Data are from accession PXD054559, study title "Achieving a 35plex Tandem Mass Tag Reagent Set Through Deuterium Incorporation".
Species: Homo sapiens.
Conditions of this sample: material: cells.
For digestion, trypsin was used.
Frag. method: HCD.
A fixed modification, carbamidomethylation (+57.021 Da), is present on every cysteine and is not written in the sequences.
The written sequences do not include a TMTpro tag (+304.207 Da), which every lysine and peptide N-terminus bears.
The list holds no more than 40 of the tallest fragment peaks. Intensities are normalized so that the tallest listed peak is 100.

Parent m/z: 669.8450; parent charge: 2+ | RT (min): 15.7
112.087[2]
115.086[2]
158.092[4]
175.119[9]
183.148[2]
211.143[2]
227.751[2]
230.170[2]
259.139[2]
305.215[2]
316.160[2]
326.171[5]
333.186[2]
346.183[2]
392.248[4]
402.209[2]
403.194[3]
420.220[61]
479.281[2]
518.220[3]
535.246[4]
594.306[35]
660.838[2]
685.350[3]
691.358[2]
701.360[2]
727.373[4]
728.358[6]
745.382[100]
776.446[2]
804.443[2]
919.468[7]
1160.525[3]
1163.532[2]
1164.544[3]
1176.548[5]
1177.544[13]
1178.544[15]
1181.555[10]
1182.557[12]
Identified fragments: 175.119 [y1]; 333.186 [y3]; 420.220 [y4]; 535.246 [y5]; 745.382 [y7]; 392.248 [b1]; 479.281 [b2]; 594.306 [b3]; 691.358 [b4]; 804.443 [b5]; 919.468 [b6]; 158.092 [y1-NH3]; 259.139 [y2-NH3]; 316.160 [y3-NH3]; 402.209 [y4-H2O]; 403.194 [y4-NH3]; 518.220 [y5-NH3]; 727.373 [y7-H2O]; 728.358 [y7-NH3]; 776.446 [a5]; 660.838 [p-H2O^2]; 183.148 [internal PL-CO]; 211.143 [internal PL]; 326.171 [internal DPL]; 112.087 [imm(R-NH3)]; 305.215 [whole tag]
Interpretation: SSDPLDSGTR - 99%
Modified residues: only the fixed ones
Precursor error: +0.5 ppm
Share of listed intensity explained: 78%
Protein match: Synaptojanin-2 (SYNJ2, O15056)
Location: 1433-1442
Taxon: Homo sapiens
Stretches of unproven order: G8-T9